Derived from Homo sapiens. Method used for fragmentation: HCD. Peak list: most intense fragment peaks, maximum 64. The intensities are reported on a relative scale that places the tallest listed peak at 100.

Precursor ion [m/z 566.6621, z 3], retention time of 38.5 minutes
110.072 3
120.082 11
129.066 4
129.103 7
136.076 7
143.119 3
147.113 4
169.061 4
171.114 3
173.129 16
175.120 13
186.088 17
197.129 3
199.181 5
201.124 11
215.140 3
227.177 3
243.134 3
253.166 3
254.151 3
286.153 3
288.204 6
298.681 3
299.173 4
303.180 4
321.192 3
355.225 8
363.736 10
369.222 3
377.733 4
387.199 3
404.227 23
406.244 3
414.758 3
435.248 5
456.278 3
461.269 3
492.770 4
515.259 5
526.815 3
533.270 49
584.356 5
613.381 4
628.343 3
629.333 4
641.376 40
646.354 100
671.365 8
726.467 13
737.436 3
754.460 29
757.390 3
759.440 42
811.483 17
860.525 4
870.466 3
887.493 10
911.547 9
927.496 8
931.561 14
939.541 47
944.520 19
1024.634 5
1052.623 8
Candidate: IRSINGLGQILETQR (prob. 50%); or LRSINGLGQILETQR (prob. 50%)
The I/L forms fit the peaks equally well.
Identified fragments (best match): GL-CO internal 143.119; GL internal 171.114; SI-CO internal 173.129; y1 175.120; GQ internal 186.088; IL-CO internal 199.181; SI internal 201.124; LE-CO internal 215.140; IL internal 227.177; LE internal 243.134; b2-NH3 253.166; y2-NH3 286.153; LGQ internal 299.173; y2 303.180; b6^2 321.192; b7-NH3^2 369.222; b7^2 377.733; y3-NH3 387.199; y3 404.227; b8^2 406.244; y7-H2O^2 435.248; b9-H2O^2 461.269; y4-H2O 515.259; b10^2 526.815; y4 533.270; b5 584.356; a6 613.381; y5-H2O 628.343; y5-NH3 629.333; b6 641.376; y5 646.354; a7 726.467; b7-NH3 737.436; b7 754.460; y6 759.440; b8 811.483; y7-NH3 870.466; y7 887.493; a9 911.547; y8-NH3 927.496; b9 939.541; y8 944.520; a10 1024.634; b10 1052.623